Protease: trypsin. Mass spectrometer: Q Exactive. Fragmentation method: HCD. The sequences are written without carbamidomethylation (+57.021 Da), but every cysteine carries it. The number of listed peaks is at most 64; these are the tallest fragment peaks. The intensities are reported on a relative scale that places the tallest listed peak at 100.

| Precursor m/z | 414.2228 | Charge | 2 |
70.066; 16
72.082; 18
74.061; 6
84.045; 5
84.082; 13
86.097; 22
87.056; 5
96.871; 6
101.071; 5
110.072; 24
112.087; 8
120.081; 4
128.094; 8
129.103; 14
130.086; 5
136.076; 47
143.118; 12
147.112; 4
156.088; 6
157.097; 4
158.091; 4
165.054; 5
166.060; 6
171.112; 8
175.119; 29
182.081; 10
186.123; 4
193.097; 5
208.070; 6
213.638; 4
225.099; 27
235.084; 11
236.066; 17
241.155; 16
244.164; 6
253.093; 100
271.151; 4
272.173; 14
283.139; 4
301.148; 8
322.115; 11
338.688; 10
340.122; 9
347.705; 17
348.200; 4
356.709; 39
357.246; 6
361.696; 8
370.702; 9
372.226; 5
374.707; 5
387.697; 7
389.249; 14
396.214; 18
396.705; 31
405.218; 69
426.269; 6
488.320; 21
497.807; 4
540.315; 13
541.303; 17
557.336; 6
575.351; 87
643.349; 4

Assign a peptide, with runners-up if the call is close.
- DHSVTLR - 0.99

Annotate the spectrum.
175.12 y1 +R, 389.25 y3 +TL, 488.32 y4 +V, 575.35 y5 +S, 356.71 y6++ +H, 253.09 b2 +DH, 340.12 b3 +S, 158.09 y1-NH3, 372.23 y3-NH3, 557.34 y5-H2O, 347.71 y6-H2O++, 235.08 b2-H2O, 322.12 b3-H2O, 225.10 a2, 405.22 p-H2O++, 72.08 imm V, 74.06 imm T, 86.10 imm L/I, 110.07 imm H, 112.09 imm R-NH3

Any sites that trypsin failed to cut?
None.

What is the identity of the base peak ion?
m/z 253.093 = b2; the first 2 residues (DH), charge 1+.

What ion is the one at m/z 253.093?
The identity of the m/z 253.093 peak is b2: the first 2 residues (DH), charge 1+.